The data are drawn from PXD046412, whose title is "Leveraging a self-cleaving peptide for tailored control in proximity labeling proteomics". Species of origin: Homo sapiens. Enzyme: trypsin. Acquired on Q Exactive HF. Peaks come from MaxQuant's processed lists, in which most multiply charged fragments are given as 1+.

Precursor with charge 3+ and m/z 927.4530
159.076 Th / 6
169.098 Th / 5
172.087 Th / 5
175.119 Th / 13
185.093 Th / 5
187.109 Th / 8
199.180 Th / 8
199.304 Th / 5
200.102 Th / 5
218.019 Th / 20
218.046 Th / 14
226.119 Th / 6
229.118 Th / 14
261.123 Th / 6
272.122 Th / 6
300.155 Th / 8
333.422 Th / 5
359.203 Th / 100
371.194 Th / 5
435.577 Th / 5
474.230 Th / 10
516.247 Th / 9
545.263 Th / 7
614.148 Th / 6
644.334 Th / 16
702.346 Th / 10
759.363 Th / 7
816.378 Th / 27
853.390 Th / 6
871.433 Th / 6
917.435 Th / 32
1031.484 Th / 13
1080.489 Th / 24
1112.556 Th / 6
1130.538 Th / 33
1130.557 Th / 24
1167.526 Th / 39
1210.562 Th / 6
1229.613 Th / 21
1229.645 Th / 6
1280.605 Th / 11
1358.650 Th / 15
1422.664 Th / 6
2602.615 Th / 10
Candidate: LLGM(ox)EAAGSAGGVVEAAISYTGDVADPSR (firm)
Modifications: oxidation on M4 | Molecular formula: C117H190N32O44S | Mass error: +1.3 ppm | Matched intensity: 74% | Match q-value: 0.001 | Measured neutral mass: 2779.337 Da | Termini: one end was not made by the enzyme
Labelled peaks:
y1 175.119
y3 359.203
y4 474.230
y5 545.263
y6 644.334
y8 816.378
y10 1080.489
y11 1167.526
y12 1280.605
y14 1422.664
b7 702.346
b8 759.363
b10 917.435
b12 1031.484
b13 1130.557
b14 1229.613
b15 1358.650
b13-H2O 1112.556
a2 199.180
int. SA 159.076
int. PS 185.093
int. AAG 200.102
int. VE 229.118
int. EAA 272.122
int. VEA 300.155
int. VEAA 371.194